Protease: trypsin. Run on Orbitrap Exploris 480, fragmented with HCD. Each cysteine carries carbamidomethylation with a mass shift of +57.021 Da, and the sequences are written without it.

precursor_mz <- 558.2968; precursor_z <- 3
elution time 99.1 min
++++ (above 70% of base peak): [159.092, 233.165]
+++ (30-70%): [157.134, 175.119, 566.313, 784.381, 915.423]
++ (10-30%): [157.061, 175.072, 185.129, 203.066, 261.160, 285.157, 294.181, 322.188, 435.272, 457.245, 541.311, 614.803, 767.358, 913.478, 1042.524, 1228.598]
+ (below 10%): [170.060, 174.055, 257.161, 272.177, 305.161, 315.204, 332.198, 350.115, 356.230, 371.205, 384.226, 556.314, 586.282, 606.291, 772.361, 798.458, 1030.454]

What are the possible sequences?
* FIALWEN(deam)NKVYFK - 90%
* FIALWENN(deam)KVYFK - 10%

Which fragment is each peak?
233.165 -> a(2); 159.092 -> imm W; 157.134 -> internal-IA-CO; 457.245 -> y(3); 1042.524 -> y(8); 261.160 -> b(2); 294.181 -> y(2); 1228.598 -> y(9); 913.478 -> y(7); 185.129 -> internal-IA; 614.803 -> y(9)++; 556.314 -> y(4); 606.291 -> y(9)-NH3++; 798.458 -> y(6); 332.198 -> b(3)

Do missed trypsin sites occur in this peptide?
1 altogether: after K9.

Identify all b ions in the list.
b2 and b3.

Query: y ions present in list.
y2, y3, y4, y6, y7, y8 and y9.

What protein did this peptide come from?
30K protein 2 (101735447, E5EVW2), residues 148 to 160; the same sequence is also encoded elsewhere (other genes: 1).